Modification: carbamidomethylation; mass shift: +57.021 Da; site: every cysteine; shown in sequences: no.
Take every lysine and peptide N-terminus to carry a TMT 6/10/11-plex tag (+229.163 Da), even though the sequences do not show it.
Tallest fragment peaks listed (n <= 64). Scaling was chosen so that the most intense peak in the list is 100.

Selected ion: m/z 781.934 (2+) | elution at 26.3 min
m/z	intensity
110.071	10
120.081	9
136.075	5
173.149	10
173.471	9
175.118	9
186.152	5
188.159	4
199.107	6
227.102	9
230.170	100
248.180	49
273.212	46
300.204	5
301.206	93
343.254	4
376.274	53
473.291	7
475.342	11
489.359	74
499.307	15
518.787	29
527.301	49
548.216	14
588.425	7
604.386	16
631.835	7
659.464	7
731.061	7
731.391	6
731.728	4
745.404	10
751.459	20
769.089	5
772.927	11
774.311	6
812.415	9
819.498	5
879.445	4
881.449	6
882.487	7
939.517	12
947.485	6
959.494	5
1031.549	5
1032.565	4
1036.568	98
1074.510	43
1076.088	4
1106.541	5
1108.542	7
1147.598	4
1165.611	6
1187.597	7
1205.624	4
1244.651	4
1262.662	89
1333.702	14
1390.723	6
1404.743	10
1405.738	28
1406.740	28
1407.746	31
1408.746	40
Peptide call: APQ(+0.98)PGMFDLK [0.99]
Molecular formula: C66[13C]8H117N13[15N]2O19S | Calculated mass: 1561.8580 Da | From protein: Putative fatty acid binding protein (CTHT_0038410, G0S8K5) | Position in protein: 45-54 | Taxon: Chaetomium thermophilum | Residues whose order the peaks leave open: none
Ions assigned: 230.17: whole tag; 1036.57: y7; 301.21: b1; 1262.66: y9; 489.36: y2; 376.27: y1; 527.30: b3; 273.21: a1; 1074.51: b8; 518.79: y7++; 751.46: y4; 604.39: y3; 499.31: a3; 548.22: int(PGMFD); 939.52: y6; 772.93: prec-H2O++; 812.42: b6; 120.08: immonium F; 227.10: int(PQ(+0.98)); 631.84: y9++; 1187.60: b9; 882.49: y5; 199.11: int(PQ(+0.98)-CO); 1165.61: y8; 1147.60: y8-H2O; 1244.65: y9-H2O

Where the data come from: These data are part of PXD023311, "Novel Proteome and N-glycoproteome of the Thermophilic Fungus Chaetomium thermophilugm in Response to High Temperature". The sample was taken from Thermochaetoides thermophila. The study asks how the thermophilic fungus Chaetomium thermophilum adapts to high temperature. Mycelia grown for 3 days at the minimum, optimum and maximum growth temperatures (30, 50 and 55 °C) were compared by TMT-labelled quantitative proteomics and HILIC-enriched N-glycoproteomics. Recorded for this sample: strain: CGMCC 3.17990; material: mycelium; medium: CCM medium; time: 3 days growth; temperature: 30, 50 and 55 °C mixed in one TMT set; fraction: 2. The protein sample was treated with trypsin for digestion. Peptides were fragmented with HCD and the spectra were recorded on Q Exactive Plus.